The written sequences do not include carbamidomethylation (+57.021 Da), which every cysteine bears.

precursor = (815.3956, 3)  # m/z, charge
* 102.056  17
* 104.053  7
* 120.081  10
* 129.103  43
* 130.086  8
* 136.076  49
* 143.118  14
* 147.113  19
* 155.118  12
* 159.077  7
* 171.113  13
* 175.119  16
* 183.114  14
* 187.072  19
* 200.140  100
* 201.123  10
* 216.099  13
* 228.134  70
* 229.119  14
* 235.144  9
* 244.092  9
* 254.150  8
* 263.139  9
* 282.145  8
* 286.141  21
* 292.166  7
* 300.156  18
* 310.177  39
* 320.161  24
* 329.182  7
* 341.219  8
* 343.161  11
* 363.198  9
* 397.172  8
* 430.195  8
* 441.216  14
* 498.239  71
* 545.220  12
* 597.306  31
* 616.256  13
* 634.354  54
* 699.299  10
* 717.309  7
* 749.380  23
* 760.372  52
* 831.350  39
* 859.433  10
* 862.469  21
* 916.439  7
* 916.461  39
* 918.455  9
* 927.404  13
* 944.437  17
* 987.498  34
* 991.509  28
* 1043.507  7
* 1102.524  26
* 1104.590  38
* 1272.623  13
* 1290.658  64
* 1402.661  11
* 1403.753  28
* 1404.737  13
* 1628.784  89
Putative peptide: GDKEDATNLVEGLDAGVYVGMYK - high, 99%
Calculated monoisotopic mass: 2443.1577 Da
Precursor error: +3.0 ppm
Share of listed intensity explained: 49%
Bond coverage: 18 of 22
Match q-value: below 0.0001
Precursor neutral mass: 2443.165 Da
Interpreted peaks: y4 498.24, y6 760.37, imm. Y 136.08, y1-H2O 129.10, y2 310.18, y8 916.46, b8 831.35, y9 987.50, y5 597.31, y10 1102.52, int(GVY) 320.16, int(VEG) 286.14, y1 147.11, int(EGL) 300.16, b9 944.44, imm. E 102.06, y3 441.22, b6 616.26, y12 1272.62, b9-NH3 927.40, b5 545.22, int(DAGV) 343.16, y7 859.43, b7-H2O 699.30, int(DAG) 244.09, int(EGL-H2O) 282.15, y1-NH3 130.09, b4 430.20, imm. M 104.05, b10 1043.51, a9 916.44, y2-H2O 292.17, int(TNL) 329.18, b7 717.31
Apparently also in the isolation window: NIIGELELDGTLTSR, charge 2, m/z 815.94; its peaks: y1 175.12, b2 228.13, b3 341.22, y3 363.20, y6 634.35, y7 749.38, y8 862.47, y9 991.51, y10 1104.59, y12 1290.66

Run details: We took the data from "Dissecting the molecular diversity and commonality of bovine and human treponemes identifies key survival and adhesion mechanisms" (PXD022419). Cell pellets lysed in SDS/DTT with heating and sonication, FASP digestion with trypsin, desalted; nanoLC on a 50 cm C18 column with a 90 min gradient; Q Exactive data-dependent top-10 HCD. Recorded for this sample: material: cell pellet. Proteolysis was carried out with trypsin. MS instrument: Q Exactive.